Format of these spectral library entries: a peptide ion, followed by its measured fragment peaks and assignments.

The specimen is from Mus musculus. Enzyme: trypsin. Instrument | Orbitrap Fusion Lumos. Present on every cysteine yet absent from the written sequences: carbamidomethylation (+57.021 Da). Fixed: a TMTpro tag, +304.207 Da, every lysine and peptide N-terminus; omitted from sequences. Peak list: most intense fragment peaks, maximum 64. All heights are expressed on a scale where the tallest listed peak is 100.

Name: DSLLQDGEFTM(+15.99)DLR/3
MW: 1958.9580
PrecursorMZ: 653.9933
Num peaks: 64
120.081 10 Imm-F
136.062 4
152.056 2
175.119 10 y1
181.061 2
187.071 4 int(GE)
226.082 3
227.066 5
230.170 3
242.150 4 int(LQ)
244.093 5 int(QD)
249.123 2 int(FT)
271.178 2 y2-NH3
284.088 3 int(DGE-H2O)
288.203 45 y2
302.098 3 int(DGE)
305.214 3 tag ion
356.067 2
357.177 2 int(LQD)
359.028 2
360.025 7
403.230 4 y3
420.241 13 b1
451.320 6
460.251 5
479.279 4 a2
486.267 4 y4-CH4SO
489.263 6 b2-H2O
506.270 2
506.289 3
507.273 46 b2
544.273 3
550.266 6 y4
574.353 2
587.315 14 y5-CH4SO
590.351 3
592.363 28 a3
602.347 11 b3-H2O
619.355 4
620.357 100 b3
651.313 13 y5
705.446 7 a4
733.441 42 b4
734.383 26 y6-CH4SO
798.381 16 y6
861.500 5 b5
863.425 7 y7-CH4SO
902.433 3
920.446 27 y8-CH4SO
927.423 3 y7
976.525 4 b6
984.445 11 y8
1017.460 4
1035.473 30 y9-CH4SO
1081.460 2 y9-H2O
1099.471 11 y9
1128.496 2
1145.523 5
1146.507 9
1162.588 2 b8
1163.531 10 y10-CH4SO
1209.520 3 y10-H2O
1210.505 2 y10-NH3
1227.530 4 y10
Probability correct: 0.99

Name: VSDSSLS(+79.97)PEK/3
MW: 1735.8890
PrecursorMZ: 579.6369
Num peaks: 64
110.071 5
167.081 21
175.119 4
181.581 5
195.076 8
199.107 8 int(PE-CO)
227.102 12 int(PE)
229.093 5
230.170 16
242.077 6
242.113 8
252.170 6
285.008 6
287.005 7
296.124 6
300.060 5
305.214 21 tag ion
307.104 5
323.225 4
335.098 5
349.187 7
356.070 7
357.067 8
358.068 9
376.288 9 a1
388.288 12
404.283 27 b1
418.136 5
419.995 4
450.210 5
451.320 100 y1
452.742 8
464.141 5
466.740 6
482.151 7
491.315 8 b2
548.372 8
550.388 4
562.352 20 y2-H2O
563.299 15
606.341 47 b3
662.367 10
663.371 11
665.378 6 a4
675.363 17 b4-H2O
677.415 58 y3
693.373 36 b4
744.422 5
746.436 28 y4-H3PO4
752.410 15 a5
756.419 7
762.395 25 b5-H2O
774.431 27
780.405 52 b5
859.521 18 y5-H3PO4
865.492 5 a6
893.489 5 b6
932.472 7
962.510 19 b7-H3PO4
1013.559 5
1031.569 27
1465.789 5
1483.798 14
1638.919 13
Probability correct: 0.99

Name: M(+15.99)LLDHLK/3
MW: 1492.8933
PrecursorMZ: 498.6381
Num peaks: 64
110.071 2 Imm-H
120.081 2
139.086 3
155.081 2
157.097 2
167.081 23
175.119 2
180.632 10
195.076 5
226.628 16
230.170 11
232.177 2
237.174 5
242.150 4
251.171 2
252.170 5
273.682 2
276.217 3
280.690 2
283.171 2
305.214 26 tag ion
309.200 2
315.201 4
323.225 2
337.162 2
360.257 9
388.251 30
388.288 11
434.239 2
451.319 52 y1
452.249 100 b1
461.304 3
473.340 6
501.335 21 b2-CH4SO
518.362 14
537.339 12 a2
548.372 17
565.333 33 b2
582.360 12
601.399 5
615.378 13
617.393 11
627.378 15
629.393 26
635.404 3
645.388 66
655.409 4
665.397 4
672.436 4
683.404 4
693.392 18
700.430 15
730.477 30
740.462 3
764.428 9
766.477 6
801.514 16
855.526 2
912.546 4 y5-NH3
951.593 5
1116.651 2
1270.771 4
1274.780 2
1412.872 3
Probability correct: 0.90